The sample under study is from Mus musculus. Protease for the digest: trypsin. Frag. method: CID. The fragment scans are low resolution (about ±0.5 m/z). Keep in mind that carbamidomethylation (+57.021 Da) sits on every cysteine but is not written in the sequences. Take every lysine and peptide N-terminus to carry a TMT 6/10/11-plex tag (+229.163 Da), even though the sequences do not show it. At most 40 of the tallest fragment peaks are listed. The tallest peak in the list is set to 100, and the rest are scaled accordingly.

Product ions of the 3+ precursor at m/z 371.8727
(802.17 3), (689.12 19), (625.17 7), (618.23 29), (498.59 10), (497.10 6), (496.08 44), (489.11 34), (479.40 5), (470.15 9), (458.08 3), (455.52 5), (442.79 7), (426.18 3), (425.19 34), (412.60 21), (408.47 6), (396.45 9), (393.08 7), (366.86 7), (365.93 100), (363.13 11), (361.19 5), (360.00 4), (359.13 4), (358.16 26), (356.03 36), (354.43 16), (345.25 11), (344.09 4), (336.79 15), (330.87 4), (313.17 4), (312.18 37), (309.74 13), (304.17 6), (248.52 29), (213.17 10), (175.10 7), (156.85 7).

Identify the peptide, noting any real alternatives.
QMEALHR
Certainty: firm, 99%

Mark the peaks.
175.10 -> y1, 213.17 -> y3^2, 248.52 -> y4^2, 304.17 -> y5-H2O^2, 309.74 -> b3^2, 312.18 -> y2, 345.25 -> b4^2, 358.16 -> b1, 359.13 -> b1 M+1, 365.93 -> precursor-H2O^3, 425.19 -> y3, 426.18 -> y3 M+1, 470.15 -> b6^2, 489.11 -> b2, 496.08 -> y4, 497.10 -> y4 M+1, 618.23 -> b3, 625.17 -> y5, 689.12 -> b4, 802.17 -> b5

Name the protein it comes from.
Small ribosomal subunit protein uS2m (Mrps2, Q924T2), residues 263 to 269.

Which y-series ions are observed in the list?
y1, y2, y3, y4 and y5.